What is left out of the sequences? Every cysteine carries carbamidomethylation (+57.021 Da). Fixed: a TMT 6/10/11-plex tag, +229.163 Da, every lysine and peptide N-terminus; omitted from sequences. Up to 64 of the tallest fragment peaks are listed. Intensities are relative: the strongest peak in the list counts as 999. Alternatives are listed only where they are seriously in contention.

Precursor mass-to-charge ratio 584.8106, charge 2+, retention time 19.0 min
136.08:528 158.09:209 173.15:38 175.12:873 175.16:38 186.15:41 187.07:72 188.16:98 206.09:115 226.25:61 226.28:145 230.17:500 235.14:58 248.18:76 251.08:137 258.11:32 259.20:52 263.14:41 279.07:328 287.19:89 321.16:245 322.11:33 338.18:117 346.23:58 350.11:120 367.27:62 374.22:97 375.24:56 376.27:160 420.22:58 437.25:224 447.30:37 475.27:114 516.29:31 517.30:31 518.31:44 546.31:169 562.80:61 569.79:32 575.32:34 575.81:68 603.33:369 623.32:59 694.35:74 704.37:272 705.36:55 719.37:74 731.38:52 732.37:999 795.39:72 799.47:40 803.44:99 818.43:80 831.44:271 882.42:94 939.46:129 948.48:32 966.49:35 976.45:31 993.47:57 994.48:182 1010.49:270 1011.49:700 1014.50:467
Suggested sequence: GSTAGEVYR (99%)
Modifications: only the fixed ones; Molecular formula: C47[13C]4H82N13[15N]O17; Explained intensity: 60%; Cleavages seen: 8 of 8; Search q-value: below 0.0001; From protein: Nuclear receptor corepressor 1 (NCOR1, O75376); Protein positions: 1553-1561; Species: Homo sapiens; Measured neutral mass: 1167.607 Da; Order taken from the database: none
Peak assignments: {"b_6": 732.37, "y_1": 175.12, "Imm-Y": 136.08, "whole tag": 230.17, "b_5": 603.33, "a_6": 704.37, "b_7": 831.44, "y_2-NH3": 321.16, "y_3": 437.25, "y_1-NH3": 158.09, "b_4": 546.31, "y_2": 338.18, "b_3": 475.27, "a_7": 803.44, "b_2": 374.22, "y_8": 882.42, "b_1": 287.19, "y_6": 694.35, "int(GE)": 187.07, "y_7": 795.39, "parent-H2O^2": 575.81, "y_5": 623.32, "y_3-NH3": 420.22, "int(VY-CO)": 235.14, "a_2": 346.23, "a_1": 259.20, "a_4": 518.31, "int(VY)": 263.14, "int(AGE)": 258.11}

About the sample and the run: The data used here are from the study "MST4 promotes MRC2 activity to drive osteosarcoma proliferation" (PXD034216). The sample was obtained from Homo sapiens. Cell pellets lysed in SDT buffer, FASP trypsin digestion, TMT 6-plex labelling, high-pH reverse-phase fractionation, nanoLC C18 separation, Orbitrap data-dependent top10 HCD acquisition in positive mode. Sample details: strain: SaOS-2; material: osteosarcoma cells; tmt mix: MST4 overexpression and empty vector control, three replicates each. Digestion: trypsin. Spectra were acquired by HCD fragmentation; the instrument was Orbitrap Fusion.